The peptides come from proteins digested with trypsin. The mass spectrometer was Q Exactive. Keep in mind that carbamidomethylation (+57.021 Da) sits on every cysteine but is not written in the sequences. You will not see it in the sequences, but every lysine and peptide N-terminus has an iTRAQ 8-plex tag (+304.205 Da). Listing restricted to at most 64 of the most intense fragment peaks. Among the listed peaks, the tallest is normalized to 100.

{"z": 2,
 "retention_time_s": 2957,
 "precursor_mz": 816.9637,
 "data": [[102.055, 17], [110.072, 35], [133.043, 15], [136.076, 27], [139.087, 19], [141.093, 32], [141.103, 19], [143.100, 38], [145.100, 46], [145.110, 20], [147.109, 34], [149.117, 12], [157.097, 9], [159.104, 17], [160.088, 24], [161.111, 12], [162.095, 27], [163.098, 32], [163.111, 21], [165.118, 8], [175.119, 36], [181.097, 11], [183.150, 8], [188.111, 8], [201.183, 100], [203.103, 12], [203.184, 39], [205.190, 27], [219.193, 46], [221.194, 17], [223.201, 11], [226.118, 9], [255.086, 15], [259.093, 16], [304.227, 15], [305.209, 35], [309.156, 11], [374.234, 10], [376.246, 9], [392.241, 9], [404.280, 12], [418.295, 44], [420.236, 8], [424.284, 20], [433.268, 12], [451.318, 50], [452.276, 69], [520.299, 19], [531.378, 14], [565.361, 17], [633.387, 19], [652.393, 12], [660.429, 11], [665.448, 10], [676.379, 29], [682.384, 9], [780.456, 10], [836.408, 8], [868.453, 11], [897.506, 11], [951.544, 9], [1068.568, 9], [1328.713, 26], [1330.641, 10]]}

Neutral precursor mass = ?
In daltons, 1631.913, from (m/z − 1.00728) × 2.

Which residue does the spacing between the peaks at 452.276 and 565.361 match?
The spacing of 113.085 matches leucine or isoleucine (L/I), whose residue mass is 113.084.

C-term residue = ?
The residue is lysine (K).

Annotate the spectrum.
451.318: y_1 +K, 682.384: y_3 +AC, 868.453: y_5 +GE, 1068.568: y_7 +SL, 452.276: b_1 +F, 565.361: b_2 +I, 652.393: b_3 +S, 951.544: b_6 +LGE, 424.284: a_1, 102.055: E immonium, 133.043: C(cam) immonium

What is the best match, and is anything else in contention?
1) FISLGEACK (prob. 99%)

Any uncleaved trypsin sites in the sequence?
Missed cleavages: none.

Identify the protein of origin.
Complement C3 (C3, P01024), residues 713 to 721.